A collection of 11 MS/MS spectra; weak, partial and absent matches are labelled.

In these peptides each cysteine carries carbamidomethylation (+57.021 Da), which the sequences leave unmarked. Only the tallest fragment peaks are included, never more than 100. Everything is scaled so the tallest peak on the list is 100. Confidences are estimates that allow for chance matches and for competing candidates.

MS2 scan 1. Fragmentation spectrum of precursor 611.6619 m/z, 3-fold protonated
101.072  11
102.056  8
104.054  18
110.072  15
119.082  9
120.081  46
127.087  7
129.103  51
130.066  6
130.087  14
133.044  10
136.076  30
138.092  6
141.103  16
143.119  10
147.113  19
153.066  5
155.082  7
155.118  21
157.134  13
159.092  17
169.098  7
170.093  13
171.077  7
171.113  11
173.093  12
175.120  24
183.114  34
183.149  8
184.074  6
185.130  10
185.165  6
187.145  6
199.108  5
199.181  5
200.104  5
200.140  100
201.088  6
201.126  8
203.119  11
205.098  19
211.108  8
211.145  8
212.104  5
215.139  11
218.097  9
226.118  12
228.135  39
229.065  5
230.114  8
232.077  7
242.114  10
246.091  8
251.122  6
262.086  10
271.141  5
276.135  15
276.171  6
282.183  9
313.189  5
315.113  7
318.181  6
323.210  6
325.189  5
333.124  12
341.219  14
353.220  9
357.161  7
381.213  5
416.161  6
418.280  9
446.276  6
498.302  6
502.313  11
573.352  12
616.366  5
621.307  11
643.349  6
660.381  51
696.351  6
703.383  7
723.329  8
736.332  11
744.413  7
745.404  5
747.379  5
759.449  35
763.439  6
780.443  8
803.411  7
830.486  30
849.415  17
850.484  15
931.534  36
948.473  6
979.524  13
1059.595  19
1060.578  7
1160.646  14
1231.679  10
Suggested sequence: NLLTCATQTAVSAANR(me)K
Probability correct: 85%
Alternative assignments: another sequence or form (prob. 15%)
Chemical formula: C75H133N25O26S; Matched intensity: 41%; Measured neutral mass: 1831.964 Da
Peaks accounted for: y1 +K (147.113); y4 +ANR(me) (502.313); y5 +A (573.352); y6 +S (660.381); y7 +V (759.449); y8 +A (830.486); y9 +T (931.534); y10 +Q (1059.595); y11 +T (1160.646); y12 +A (1231.679); b2 +NL (228.135); b3 +L (341.219); y1-H2O (129.103); y1-NH3 (130.087); y6-NH3 (643.349); b2-NH3 (211.108); b3-H2O (323.210); a2 (200.140); int(SAA-H2O) (212.104); int(SAA) (230.114); int(TCA-H2O) (315.113); int(TCA) (333.124); Q immonium (101.072); C(cam) immonium (133.044)

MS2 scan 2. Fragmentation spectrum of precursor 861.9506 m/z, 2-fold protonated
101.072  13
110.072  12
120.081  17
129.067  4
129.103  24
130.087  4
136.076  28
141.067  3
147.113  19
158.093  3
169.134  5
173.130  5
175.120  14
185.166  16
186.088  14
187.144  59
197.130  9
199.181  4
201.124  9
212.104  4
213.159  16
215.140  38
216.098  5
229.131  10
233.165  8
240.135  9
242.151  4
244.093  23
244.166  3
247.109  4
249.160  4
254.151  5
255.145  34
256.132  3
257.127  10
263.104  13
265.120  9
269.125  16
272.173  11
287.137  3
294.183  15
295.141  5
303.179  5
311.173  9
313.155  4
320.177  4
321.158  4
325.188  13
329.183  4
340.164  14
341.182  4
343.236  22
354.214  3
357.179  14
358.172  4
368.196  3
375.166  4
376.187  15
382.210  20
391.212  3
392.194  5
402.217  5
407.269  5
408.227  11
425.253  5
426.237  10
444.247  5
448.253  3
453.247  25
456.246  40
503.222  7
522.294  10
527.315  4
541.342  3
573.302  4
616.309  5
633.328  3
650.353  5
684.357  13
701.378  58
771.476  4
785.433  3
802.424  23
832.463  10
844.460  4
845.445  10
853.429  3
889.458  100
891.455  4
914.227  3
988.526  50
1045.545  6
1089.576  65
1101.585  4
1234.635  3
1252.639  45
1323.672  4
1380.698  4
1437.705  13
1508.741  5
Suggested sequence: no confident match
Measured neutral mass: 1721.887 Da

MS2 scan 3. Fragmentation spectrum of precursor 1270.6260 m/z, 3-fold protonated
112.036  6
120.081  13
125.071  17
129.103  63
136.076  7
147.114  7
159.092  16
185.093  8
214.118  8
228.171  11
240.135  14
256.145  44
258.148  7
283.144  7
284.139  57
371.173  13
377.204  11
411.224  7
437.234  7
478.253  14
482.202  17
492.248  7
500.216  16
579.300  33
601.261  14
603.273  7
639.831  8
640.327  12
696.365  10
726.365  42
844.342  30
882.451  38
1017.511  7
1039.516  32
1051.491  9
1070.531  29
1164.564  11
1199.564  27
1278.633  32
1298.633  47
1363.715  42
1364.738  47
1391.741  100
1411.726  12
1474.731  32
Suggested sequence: VKFYTERDPAAIPWSETGADYIVESTGVFTTTEK selected as M+1
Probability correct: 90%
Chemical formula: C173H258N40O57; Matched intensity: 74%; Measured neutral mass: 3808.856 Da (M+1 peak)
Peaks accounted for: y1 +K (147.114); y3 +TE (377.204); y4 +T (478.253); y5 +T (579.300); y6 +F (726.365); y8 +GV (882.451); y9²⁺ +T (492.248); y10 +S (1070.531); y11 +E (1199.564); y12 +V (1298.633); y13 +I (1411.726); b2 +VK (228.171); b8 (1039.516); b11 +PAA (1278.633); b11²⁺ (639.831); b12 +I (1391.741); b12²⁺ (696.365); y1-H2O (129.103); y2-H2O (258.148); int(PAA) (240.135); int(PW-CO) (256.145); int(PW) (284.139); int(PWS) (371.173); int(PWSE) (500.216); int(PWSET) (601.261); F immonium (120.081); Y immonium (136.076); W immonium (159.092); b11²⁺ iso1 (640.327)

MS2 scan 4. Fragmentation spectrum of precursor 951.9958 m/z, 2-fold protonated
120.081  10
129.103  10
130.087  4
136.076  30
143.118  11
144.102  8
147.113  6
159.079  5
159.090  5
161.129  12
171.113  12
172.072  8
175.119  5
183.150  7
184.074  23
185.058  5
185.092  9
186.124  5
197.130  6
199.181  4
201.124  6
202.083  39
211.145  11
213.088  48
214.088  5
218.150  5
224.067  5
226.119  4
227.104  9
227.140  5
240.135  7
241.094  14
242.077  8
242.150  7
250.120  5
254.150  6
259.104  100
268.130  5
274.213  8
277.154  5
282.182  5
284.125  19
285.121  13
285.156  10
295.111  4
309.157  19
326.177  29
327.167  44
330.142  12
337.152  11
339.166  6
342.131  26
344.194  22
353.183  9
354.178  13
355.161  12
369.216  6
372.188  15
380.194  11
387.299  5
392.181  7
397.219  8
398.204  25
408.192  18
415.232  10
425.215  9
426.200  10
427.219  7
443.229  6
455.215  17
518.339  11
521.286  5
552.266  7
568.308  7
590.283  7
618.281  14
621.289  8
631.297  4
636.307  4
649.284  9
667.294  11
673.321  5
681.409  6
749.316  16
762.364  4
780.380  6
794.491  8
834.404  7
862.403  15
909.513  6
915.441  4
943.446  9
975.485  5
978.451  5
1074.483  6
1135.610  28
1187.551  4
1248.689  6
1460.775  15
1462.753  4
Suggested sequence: unknown
Measured neutral mass: 1901.977 Da

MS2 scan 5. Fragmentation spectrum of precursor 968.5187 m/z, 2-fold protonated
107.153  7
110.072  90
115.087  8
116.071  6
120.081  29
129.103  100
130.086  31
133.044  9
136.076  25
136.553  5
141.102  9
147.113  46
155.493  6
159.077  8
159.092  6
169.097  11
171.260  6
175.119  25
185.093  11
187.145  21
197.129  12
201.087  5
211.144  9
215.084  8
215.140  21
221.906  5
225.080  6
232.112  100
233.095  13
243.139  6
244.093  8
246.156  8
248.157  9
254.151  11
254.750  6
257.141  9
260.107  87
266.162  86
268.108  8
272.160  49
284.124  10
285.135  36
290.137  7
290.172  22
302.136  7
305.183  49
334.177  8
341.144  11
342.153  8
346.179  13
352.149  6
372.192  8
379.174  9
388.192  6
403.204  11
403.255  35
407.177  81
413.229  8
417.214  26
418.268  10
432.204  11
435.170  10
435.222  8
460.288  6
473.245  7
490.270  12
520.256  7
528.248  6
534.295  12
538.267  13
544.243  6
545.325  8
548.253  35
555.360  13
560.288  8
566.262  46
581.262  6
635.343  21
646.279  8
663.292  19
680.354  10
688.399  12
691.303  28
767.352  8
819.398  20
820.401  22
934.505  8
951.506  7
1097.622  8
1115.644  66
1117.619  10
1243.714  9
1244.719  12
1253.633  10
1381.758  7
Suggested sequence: CVFFHKPLLESGTLGTK selected as M+2
Probability correct: 99%
Chemical formula: C89H140N22O24S; Matched intensity: 50%; Measured neutral mass: 1935.023 Da (M+2 peak)
Peaks accounted for: y1 +K (147.113); y2 +T (248.157); y3 +G (305.183); y4 +L (418.268); y11 (1115.644); y12 +K (1243.714); b2 +CV (260.107); b3 +F (407.177); b5 +FH (691.303); b6 +K (819.398); y1-H2O (129.103); y1-NH3 (130.086); y8-NH3²⁺ (388.192); y11-H2O (1097.622); a1 (133.044); a2 (232.112); int(GTL-H2O) (254.151); int(GTL) (272.160); int(FHK) (413.229); int(FFH) (432.204); H immonium (110.072); F immonium (120.081); b6 iso1 (820.401); y12 iso1 (1244.719)

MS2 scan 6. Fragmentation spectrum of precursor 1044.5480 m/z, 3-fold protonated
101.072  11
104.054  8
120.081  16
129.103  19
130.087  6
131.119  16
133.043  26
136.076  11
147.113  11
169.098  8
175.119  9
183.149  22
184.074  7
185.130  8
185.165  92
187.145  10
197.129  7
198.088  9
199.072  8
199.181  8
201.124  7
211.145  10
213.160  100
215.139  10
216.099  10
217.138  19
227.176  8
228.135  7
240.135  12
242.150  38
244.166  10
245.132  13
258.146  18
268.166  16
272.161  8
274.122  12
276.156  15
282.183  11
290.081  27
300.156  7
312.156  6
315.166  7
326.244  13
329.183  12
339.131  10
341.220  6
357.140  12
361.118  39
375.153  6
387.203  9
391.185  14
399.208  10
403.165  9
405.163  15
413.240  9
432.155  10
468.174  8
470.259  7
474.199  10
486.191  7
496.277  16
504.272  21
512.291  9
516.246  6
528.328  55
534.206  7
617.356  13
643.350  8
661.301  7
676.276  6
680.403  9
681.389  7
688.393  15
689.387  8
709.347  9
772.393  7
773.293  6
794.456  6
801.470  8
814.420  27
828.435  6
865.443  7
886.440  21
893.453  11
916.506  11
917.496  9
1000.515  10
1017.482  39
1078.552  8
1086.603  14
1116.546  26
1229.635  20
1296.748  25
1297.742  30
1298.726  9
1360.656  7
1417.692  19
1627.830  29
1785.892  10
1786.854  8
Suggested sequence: VIIQSGTEFGVTLGTPIGMLVMNEDQRPK selected as M+1
Probability correct: 99%
Chemical formula: C137H228N36O43S2; Matched intensity: 48%; Measured neutral mass: 3130.622 Da (M+1 peak)
Peaks accounted for: y1 +K (147.113); y2 +P (244.166); y4 +QR (528.328); y5 +D (643.350); y6 +E (772.393); y7 +N (886.440); y8 +M (1017.482); y9 +V (1116.546); y10 +L (1229.635); y11 +M (1360.656); y12 +G (1417.692); y12²⁺ (709.347); y14 +PI (1627.830); y14²⁺ (814.420); y16 +GT (1785.892); y16²⁺ (893.453); y18²⁺ +TL (1000.515); y20²⁺ +GV (1078.552); b2 +VI (213.160); b3 +I (326.244); b8 (828.435); y1-H2O (129.103); y1-NH3 (130.087); b7-H2O (681.389); a2 (185.165); int(GVT-H2O) (240.135); int(GVT) (258.146); int(PIG) (268.166); int(TLG) (272.161); int(IQS) (329.183); int(SGTE) (375.153); int(PIGM) (399.208); int(VMNE) (474.199); int(PIGML) (512.291); Q immonium (101.072); M immonium (104.054); F immonium (120.081)

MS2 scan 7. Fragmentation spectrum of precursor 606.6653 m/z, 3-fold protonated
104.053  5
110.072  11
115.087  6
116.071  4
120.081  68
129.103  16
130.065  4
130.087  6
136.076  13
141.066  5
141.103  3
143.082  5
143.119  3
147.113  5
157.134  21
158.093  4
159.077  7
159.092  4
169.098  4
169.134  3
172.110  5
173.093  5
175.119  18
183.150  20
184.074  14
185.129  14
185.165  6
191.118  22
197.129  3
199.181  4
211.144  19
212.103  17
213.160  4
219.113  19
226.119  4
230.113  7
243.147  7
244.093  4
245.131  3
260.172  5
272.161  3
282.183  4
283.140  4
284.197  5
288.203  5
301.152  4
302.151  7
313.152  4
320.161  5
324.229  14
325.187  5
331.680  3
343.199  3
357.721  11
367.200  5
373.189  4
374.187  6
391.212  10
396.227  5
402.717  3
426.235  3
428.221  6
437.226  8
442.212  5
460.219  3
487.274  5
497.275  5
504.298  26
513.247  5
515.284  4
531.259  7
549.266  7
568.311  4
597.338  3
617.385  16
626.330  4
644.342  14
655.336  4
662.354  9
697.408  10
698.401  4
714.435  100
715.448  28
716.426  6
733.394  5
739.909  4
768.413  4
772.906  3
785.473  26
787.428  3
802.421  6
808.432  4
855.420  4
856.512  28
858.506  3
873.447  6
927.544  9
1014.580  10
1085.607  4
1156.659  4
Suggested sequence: FATASALAASAAAPLLMAR(me)
Probability correct: 45%
Alternative assignments: another sequence or form (prob. 55%)
Measured neutral mass: 1816.974 Da
Peaks accounted for: y2 +AR(me) (260.172); y3 +M (391.212); y4 +L (504.298); y5 +L (617.385); y6 +P (714.435); y6²⁺ (357.721); y7 +A (785.473); y8 +A (856.512); y9 +A (927.544); y10 +S (1014.580); y11 +A (1085.607); y12 +A (1156.659); b2 +FA (219.113); b3 +T (320.161); b6 +ASA (549.266); b7 +L (662.354); b8 +A (733.394); y1-NH3 (172.110); y2-NH3 (243.147); y3-NH3 (374.187); y4-NH3 (487.274); y6-NH3 (697.408); b3-H2O (302.151); b4-H2O (373.189); b5-H2O (460.219); b6-H2O (531.259); b7-H2O (644.342); b10-H2O (873.447); a2 (191.118); int(AA-CO) (115.087); int(AS-H2O) (141.066); int(AP-CO) (141.103); int(AA) (143.082); int(AL-CO) (157.134); int(AS) (159.077); int(AP) (169.098); int(AT) (173.093); int(PL-CO) (183.150); int(AL) (185.129); int(PL) (211.144); int(ASA-H2O) (212.103); int(ASA) (230.113); int(LM) (245.131); int(SAL) (272.161); int(APL) (282.183); int(AASA) (301.152); int(PLL) (324.229); int(ASAL) (343.199); M immonium (104.053); F immonium (120.081)

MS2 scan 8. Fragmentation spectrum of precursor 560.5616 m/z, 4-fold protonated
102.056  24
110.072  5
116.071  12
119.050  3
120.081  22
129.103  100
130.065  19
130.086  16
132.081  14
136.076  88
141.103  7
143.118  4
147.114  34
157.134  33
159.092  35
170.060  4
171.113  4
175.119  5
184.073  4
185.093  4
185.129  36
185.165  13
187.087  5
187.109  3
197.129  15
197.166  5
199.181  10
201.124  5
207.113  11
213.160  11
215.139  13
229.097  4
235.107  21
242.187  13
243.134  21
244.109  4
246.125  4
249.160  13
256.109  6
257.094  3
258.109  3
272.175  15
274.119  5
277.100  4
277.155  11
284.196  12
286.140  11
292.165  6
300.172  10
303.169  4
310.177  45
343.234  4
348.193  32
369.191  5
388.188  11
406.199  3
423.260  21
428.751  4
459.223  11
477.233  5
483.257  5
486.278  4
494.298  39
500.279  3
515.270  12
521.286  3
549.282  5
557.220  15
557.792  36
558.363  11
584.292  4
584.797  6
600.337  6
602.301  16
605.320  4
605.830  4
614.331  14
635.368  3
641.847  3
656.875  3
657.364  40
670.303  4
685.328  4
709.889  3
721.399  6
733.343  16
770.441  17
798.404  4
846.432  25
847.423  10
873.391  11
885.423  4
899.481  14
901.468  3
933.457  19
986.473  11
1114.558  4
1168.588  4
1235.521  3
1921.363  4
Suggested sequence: KLTSKPSNE(me)DLLEIYALYK
Probability correct: 85%
Alternative assignments: another sequence or form (prob. 15%)
Chemical formula: C103H167N23O32; Matched intensity: 48%; Measured neutral mass: 2238.217 Da
Peaks accounted for: y1 +K (147.114); y2 +Y (310.177); y3 +L (423.260); y4 +A (494.298); y5 +Y (657.364); y6 +I (770.441); y7 +E (899.481); b2 +KL (242.187); b3 +T (343.234); b5 +SK (558.363); b8²⁺ +PSN (428.751); b9²⁺ +E(me) (500.279); b10 +D (1114.558); b10²⁺ (557.792); b11²⁺ +L (614.331); y1-H2O (129.103); y1-NH3 (130.086); y2-H2O (292.165); b10-NH3²⁺ (549.282); b11-H2O²⁺ (605.320); b11-NH3²⁺ (605.830); int(IYA) (348.193); int(EIY-H2O) (388.188); int(EIY) (406.199); int(EIYA) (477.233); int(PSNE(me)D) (557.220); int(PSNE(me)DL) (670.303); E immonium (102.056); Y immonium (136.076)

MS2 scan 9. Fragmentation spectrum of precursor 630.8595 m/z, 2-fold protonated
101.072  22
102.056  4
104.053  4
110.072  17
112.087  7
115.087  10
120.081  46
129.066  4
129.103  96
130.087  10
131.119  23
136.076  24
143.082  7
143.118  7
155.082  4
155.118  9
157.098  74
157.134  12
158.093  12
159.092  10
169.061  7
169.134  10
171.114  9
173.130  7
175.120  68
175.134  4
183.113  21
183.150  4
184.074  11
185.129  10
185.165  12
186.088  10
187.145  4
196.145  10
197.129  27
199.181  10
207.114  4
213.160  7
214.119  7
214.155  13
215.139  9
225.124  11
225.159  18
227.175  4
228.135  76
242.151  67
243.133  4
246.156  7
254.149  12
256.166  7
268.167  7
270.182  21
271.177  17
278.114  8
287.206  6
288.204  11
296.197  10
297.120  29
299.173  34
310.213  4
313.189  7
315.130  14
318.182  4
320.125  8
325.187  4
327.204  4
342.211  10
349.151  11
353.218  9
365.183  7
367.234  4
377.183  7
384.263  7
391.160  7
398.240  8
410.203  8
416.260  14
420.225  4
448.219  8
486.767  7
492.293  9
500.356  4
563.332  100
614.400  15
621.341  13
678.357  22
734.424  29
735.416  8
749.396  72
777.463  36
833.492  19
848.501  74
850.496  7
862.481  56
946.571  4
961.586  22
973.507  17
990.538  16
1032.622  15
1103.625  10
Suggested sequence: GVLQIADFGLAR selected as M+1
Probability correct: 99%
Chemical formula: C57H94N16O16; Matched intensity: 45%; Measured neutral mass: 1259.704 Da (M+1 peak)
Peaks accounted for: y1 +R (175.120); y2 +A (246.156); y4 +GL (416.260); y5 +F (563.332); y6 +D (678.357); y7 +A (749.396); y8 +I (862.481); y9 +Q (990.538); y10 +L (1103.625); b2 +GV (157.098); b3 +L (270.182); b4 +Q (398.240); y1-NH3 (158.093); y3-NH3 (342.211); y9-NH3 (973.507); y9-H2O²⁺ (486.767); a2 (129.103); int(GLA) (242.151); int(QIA) (313.189); int(FGL) (318.182); int(DFG) (320.125); int(ADFG) (391.160); Q immonium (101.072); R-NH3 immonium (112.087); F immonium (120.081)

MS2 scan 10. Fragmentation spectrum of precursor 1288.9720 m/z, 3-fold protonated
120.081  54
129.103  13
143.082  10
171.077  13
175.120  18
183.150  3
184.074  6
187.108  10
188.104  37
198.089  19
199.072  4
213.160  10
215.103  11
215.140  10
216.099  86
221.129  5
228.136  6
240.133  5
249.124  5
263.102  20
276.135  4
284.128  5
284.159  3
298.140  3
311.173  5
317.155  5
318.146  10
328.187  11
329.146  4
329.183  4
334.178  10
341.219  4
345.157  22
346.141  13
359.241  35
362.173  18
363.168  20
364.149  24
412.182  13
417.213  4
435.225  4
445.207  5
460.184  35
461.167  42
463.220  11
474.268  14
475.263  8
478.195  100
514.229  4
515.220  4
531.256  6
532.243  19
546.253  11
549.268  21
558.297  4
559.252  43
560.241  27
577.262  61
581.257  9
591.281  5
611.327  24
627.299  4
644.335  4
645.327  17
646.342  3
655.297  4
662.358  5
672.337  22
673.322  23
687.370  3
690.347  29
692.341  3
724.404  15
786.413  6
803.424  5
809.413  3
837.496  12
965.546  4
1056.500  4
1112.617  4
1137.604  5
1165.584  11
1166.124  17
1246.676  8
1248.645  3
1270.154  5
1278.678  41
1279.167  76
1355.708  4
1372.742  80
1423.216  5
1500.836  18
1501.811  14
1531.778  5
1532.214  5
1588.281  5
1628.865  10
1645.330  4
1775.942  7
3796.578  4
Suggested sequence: NTFDVIITDSSDPEGPAESLFQ(deam)KPYFQLLHDALR
Probability correct: 60%
Alternative assignments: another sequence or form (prob. 40%)
Measured neutral mass: 3863.894 Da
Peaks accounted for: y1 +R (175.120); y3 +AL (359.241); y4 +D (474.268); y5 +H (611.327); y6 +L (724.404); y7 +L (837.496); y8 +Q (965.546); y9 +F (1112.617); y11 +PY (1372.742); y12 +K (1500.836); y19²⁺ (1137.604); y20²⁺ +G (1166.124); y22²⁺ +PE (1279.167); y28²⁺ (1588.281); b2 +NT (216.099); b3 +F (363.168); b4 +D (478.195); b5 +V (577.262); b6 +I (690.347); b7 +I (803.424); y11-NH3 (1355.708); y22-H2O²⁺ (1270.154); b2-H2O (198.089); b2-NH3 (199.072); b3-H2O (345.157); b3-NH3 (346.141); b4-H2O (460.184); b4-NH3 (461.167); b5-H2O (559.252); b5-NH3 (560.241); b6-H2O (672.337); b6-NH3 (673.322); b7-NH3 (786.413); a2 (188.104); a5 (549.268); int(DV-CO) (187.108); int(VI) (213.160); int(DV) (215.103); int(IT) (215.140); int(TF-CO) (221.129); int(TF) (249.124); int(FD) (263.102); int(FQ) (276.135); int(PAE) (298.140); int(DVI) (328.187); int(FDV) (362.173); int(TFD) (364.149); int(TFDV) (463.220); int(PEGPAE) (581.257); int(PAESLF) (645.327); F immonium (120.081)

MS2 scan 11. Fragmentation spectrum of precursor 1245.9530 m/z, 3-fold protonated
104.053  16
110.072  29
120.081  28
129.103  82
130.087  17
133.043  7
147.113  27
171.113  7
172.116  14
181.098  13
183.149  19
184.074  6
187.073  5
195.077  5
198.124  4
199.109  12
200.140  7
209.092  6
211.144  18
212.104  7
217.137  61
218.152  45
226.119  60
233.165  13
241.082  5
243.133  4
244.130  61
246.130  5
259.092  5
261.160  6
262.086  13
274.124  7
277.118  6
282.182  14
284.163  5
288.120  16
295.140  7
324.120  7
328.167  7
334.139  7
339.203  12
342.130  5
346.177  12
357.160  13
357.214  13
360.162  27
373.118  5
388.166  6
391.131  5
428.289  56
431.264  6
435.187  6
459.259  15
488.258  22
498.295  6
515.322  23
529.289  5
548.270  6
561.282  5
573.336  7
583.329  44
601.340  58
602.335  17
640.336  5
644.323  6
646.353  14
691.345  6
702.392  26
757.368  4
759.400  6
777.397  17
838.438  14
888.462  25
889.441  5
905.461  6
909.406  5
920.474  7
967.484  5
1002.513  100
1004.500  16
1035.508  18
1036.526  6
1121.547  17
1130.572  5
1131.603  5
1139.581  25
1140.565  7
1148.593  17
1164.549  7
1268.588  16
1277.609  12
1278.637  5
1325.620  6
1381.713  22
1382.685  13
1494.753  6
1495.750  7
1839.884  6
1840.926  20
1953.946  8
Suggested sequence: MIDKLTGEFIEETCINPTFILEHPQMMSPLAK selected as M+2
Probability correct: 95%
Chemical formula: C166H265N39O50S4; Matched intensity: 83%; Measured neutral mass: 3734.837 Da (M+2 peak)
Peaks accounted for: y1 +K (147.113); y2 +A (218.152); y4 +PL (428.289); y5 +S (515.322); y6 +M (646.353); y7 +M (777.397); y8 +Q (905.461); y9 +P (1002.513); y10 +H (1139.581); y11 +E (1268.588); y12 +L (1381.713); y12²⁺ (691.345); y13 +I (1494.753); y16²⁺ +PTF (920.474); b3 +MID (360.162); b4 +K (488.258); b5 +L (601.340); b6 +T (702.392); b7 +G (759.400); b8 +E (888.462); b9 +F (1035.508); b10 +I (1148.593); y1-H2O (129.103); y1-NH3 (130.087); y2-H2O (200.140); y5-NH3 (498.295); y10-H2O (1121.547); y10-H2O²⁺ (561.282); b5-H2O (583.329); b10-H2O (1130.572); a2 (217.137); int(PT-CO) (171.113); int(PT-H2O) (181.098); int(PL-CO) (183.149); int(GE) (187.073); int(PQ-CO) (198.124); int(PT) (199.109); int(PL) (211.144); int(NP) (212.104); int(PQ) (226.119); int(FI-CO) (233.165); int(EE-H2O) (241.082); int(IE) (243.133); int(DK) (244.130); int(CI-CO) (246.130); int(EE) (259.092); int(FI) (261.160); int(TC) (262.086); int(CI) (274.124); int(EF) (277.118); int(PLA) (282.182); int(TGE) (288.120); int(PTF-H2O) (328.167); int(GEF) (334.139); int(PTF) (346.177); int(PQM) (357.160); int(IDK) (357.214); int(ETC-H2O) (373.118); int(CIN) (388.166); int(ETC) (391.131); int(TGEF) (435.187); int(PTFI) (459.259); M immonium (104.053); H immonium (110.072); F immonium (120.081); C(cam) immonium (133.043); y13 iso1 (1495.750)

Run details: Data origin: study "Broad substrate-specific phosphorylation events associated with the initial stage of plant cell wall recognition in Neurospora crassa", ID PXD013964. The analysed material came from Neurospora crassa. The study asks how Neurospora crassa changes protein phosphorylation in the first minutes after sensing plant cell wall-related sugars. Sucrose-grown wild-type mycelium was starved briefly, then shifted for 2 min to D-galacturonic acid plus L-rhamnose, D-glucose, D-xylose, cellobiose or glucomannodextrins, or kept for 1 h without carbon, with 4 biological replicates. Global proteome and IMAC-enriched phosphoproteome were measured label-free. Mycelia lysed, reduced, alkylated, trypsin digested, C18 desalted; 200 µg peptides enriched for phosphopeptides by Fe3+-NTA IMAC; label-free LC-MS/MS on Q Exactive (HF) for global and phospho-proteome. Experimental condition: strain: FGSC 2489; genotype: wild type; medium: Vogel's salts, pre-grown on 2% sucrose; treatment: cellobiose; dose: 0.5%; time: 2 minute. The protease used was trypsin.